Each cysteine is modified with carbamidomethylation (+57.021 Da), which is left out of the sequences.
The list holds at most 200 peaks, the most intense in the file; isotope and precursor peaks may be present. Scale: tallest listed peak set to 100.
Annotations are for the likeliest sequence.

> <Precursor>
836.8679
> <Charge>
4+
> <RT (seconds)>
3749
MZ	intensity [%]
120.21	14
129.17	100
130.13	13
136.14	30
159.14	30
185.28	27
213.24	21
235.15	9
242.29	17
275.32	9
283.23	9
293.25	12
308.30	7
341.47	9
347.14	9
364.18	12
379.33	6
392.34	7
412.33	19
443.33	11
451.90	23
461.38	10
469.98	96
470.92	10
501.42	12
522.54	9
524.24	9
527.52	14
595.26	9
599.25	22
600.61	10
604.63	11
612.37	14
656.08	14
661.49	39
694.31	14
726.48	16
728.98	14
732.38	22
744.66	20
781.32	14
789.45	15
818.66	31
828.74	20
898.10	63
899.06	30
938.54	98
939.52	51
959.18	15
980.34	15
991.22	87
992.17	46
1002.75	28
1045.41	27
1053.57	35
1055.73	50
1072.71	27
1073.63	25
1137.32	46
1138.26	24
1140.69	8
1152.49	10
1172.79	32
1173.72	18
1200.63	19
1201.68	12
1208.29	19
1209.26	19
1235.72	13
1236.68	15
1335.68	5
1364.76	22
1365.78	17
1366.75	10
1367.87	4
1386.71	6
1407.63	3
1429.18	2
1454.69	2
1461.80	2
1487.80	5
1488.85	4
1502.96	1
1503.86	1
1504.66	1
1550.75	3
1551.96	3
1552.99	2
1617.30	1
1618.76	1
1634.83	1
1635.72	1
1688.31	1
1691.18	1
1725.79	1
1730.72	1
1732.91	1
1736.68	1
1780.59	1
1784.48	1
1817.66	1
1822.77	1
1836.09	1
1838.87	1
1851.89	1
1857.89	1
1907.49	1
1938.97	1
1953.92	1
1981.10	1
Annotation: 275.32 [y2 +QK], 412.33 [y3 +H], 612.37 [y5 +AE], 726.48 [y6 +N], 938.54 [y8 +PD], 469.98 [y8^2], 1053.57 [y9 +D], 527.52 [y9^2], 1200.63 [y10 +F], 1386.71 [y12 +DA], 1487.80 [y13 +T], 744.66 [y13^2], 1634.83 [y14 +M(+15.99)], 898.10 [y15^2 +C], 599.25 [y15^3], 991.22 [y16^2 +W], 1055.73 [y17^2 +E], 1137.32 [y18^2 +Y], 1172.79 [y19^2 +A], 1208.29 [y20^2 +A], 213.24 [b2 +VL], 341.47 [b3 +K], 392.34 [b7^2], 501.42 [b9^2 +FA], 1072.71 [b10 +A], 1235.72 [b11 +Y], 1364.76 [b12 +E], 1550.75 [b13 +W], 1857.89 [b15 +CM(+15.99)], 980.34 [b16^2 +T], 129.17 [y1-18], 524.24 [y4-17], 185.28 [a2], 120.21 [immonium F], 136.14 [immonium Y], 159.14 [immonium W], 939.52 [y8 M+1], 1201.68 [y10 M+1], 1365.78 [b12 M+1], 1488.85 [y13 M+1], 1635.72 [y14 M+1]
Candidate peptides:
  VLKPGQCFAAYEWCM(+15.99)TDAFDPDNAEHQK | 0.99
Mods: oxidation on M15 | Elemental formula: C146H210N38O47S3 | Precursor error: +1.6 ppm | Matched intensity: 62% | Cleavages seen: 19 of 27 | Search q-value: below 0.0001 | Precursor neutral mass: 3343.442 Da | Order not fixed by the main ion series: V1-L2, P4-C7, D17-A18, P21-D22, A24-E25, Q27-K28

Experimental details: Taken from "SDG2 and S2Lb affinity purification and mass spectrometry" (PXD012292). Sample origin: Arabidopsis thaliana. Affinity purification-mass spectrometry was used to identify proteins interacting with the Arabidopsis histone H3K4 methyltransferase SDG2 and the COMPASS-like subunit S2Lb. Immunoprecipitates from myc-SDG2 and S2Lb-GFP expressing seedlings were compared with wild-type seedling controls across biological replicates. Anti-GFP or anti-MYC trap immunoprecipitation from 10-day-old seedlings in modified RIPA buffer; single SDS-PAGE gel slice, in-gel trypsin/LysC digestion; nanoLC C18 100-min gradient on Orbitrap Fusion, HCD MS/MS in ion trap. Recorded for this sample: material: seedlings; time: 10 days old. For digestion, trypsin was used. Analysis was carried out on Orbitrap Fusion. Fragment tolerance: 0.5 m/z.